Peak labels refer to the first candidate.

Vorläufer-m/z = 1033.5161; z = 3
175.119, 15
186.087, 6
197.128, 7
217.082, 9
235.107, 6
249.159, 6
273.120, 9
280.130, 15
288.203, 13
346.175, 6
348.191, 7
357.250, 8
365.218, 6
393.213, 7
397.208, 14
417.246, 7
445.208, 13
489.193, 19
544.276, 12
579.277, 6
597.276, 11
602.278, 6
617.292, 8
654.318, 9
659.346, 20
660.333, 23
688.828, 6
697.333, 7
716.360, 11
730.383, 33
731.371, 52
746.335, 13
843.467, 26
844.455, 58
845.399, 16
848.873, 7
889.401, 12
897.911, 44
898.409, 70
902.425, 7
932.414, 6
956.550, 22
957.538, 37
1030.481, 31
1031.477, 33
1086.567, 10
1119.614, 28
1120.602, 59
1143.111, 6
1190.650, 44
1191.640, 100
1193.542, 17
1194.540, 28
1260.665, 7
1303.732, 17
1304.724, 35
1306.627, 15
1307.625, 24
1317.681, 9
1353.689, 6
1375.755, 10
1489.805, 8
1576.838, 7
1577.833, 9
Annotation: {"1191.640": "y10", "1120.602": "y9", "844.455": "y7", "731.371": "y6", "957.538": "y8", "1304.724": "y11", "1031.477": "b10 iso1", "1030.481": "b10", "660.333": "y5", "1193.542": "b11", "845.399": "b8", "1306.627": "b12", "175.119": "y1", "288.203": "y2", "445.208": "PAFE internal", "544.276": "b5", "716.360": "b7", "1375.755": "y12", "273.120": "SNA internal", "217.082": "SE internal", "1577.833": "y14 iso1", "617.292": "PAFETA internal", "1489.805": "y13", "902.425": "b9", "348.191": "IAY internal", "417.246": "y3", "197.128": "b2", "1576.838": "y14", "186.087": "GQ internal", "235.107": "AY internal"}
Ranked matches:
  VPAFETAEGQYLSESNAIAYLLANEQ[Deamidated]LR (95%)
Modified residues: deamidation on Q26
Monoisotopic mass: 3097.5244 Da
Error: +0.7 ppm
Protein match: Elongation factor 1-gamma (eEF1gamma, Q9NJH0)
Location: 55-82
Stretches of unproven order: V1-P2, A3-E5, T6-A7, S13-E14, N24-E25

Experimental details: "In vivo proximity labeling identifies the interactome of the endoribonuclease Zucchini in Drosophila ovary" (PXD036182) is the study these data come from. Sampled organism(s): Drosophila melanogaster. The sample: material: ovary; genotype: transgenic Zucchini-TurboID; treatment: bait: Zucchini-TurboID; extract: streptavidin-enriched biotinylated peptides. Proteolytic enzyme: trypsin. MS instrument: Orbitrap Eclipse | fragmentation: HCD.